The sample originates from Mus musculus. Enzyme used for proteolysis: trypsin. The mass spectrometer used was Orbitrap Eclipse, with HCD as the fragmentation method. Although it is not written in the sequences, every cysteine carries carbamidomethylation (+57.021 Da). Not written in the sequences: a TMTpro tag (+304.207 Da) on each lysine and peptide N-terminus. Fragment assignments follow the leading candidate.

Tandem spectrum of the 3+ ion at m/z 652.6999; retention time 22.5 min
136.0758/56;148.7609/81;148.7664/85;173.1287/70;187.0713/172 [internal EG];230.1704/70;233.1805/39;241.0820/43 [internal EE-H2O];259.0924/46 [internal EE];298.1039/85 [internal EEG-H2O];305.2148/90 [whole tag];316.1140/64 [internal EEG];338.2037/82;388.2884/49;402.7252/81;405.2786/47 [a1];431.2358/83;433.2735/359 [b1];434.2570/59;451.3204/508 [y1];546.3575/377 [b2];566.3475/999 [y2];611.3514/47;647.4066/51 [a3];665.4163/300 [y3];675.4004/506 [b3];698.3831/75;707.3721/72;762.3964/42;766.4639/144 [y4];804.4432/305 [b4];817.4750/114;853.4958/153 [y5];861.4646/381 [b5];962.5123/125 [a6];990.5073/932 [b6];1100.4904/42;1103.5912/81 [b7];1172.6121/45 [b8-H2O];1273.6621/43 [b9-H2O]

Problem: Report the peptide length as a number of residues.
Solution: A total of 12 residues.

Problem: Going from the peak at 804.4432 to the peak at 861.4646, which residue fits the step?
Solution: Measured gap 57.0214 versus residue mass 57.0215: a match to glycine (G).

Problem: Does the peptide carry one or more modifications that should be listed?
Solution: No, nothing to report.

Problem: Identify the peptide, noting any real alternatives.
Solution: QLEEGELSTVDK [99%]